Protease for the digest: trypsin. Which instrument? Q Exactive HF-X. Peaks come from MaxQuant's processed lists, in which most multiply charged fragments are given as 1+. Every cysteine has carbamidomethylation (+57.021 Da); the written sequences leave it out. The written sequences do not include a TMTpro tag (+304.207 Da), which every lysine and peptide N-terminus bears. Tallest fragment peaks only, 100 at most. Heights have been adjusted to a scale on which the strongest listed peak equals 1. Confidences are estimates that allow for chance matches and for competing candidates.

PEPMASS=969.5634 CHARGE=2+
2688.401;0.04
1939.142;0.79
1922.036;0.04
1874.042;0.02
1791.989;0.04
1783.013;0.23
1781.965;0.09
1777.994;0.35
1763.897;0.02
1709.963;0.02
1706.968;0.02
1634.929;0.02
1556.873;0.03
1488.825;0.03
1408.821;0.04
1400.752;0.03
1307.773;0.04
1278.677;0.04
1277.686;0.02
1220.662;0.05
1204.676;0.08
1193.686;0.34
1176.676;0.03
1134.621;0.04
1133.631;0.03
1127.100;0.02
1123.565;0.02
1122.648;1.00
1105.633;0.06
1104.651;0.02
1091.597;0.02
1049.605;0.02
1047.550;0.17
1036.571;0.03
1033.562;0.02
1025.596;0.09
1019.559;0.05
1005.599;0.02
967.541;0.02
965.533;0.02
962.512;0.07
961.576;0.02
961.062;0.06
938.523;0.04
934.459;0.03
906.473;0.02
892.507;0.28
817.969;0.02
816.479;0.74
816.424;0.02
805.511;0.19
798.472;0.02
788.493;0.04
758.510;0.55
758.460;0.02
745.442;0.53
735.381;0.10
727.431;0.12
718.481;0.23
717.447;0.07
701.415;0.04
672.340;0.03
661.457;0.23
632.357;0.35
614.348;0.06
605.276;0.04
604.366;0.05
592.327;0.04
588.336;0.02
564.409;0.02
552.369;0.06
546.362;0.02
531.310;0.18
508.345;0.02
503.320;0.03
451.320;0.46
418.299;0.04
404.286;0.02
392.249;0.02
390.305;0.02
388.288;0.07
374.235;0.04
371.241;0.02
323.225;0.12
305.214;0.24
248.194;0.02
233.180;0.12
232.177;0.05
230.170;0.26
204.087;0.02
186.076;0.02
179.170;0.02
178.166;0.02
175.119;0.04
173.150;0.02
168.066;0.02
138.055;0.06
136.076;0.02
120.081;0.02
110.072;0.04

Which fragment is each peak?
y1	451.32
y2	564.41
y3	661.46
y4	718.48
y5	805.51
y7	1025.60
y8	1122.65
y9	1193.69
b2	531.31
b3	632.36
b4	745.44
b5	816.48
y9-H2O^2	588.34
b3-H2O	614.35
b4-H2O	727.43
b5-H2O	798.47
a2	503.32
a3	604.37
a4	717.45
immonium Y	136.08
cleaved tag	305.21

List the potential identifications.
1) PETIAPGYSGPLK	99%

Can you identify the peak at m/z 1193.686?
m/z 1193.686 is identified as y9, representing the last 9 residues (APGYSGPLK), charge 1+.

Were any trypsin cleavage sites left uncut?
Missed cleavages: none.

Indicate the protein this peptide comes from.
Myozenin-2 (MYOZ2, A0A9F2R268), residues 120 to 132.

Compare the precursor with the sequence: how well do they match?
A theoretical m/z of 969.5632 puts the error at +0.2 ppm.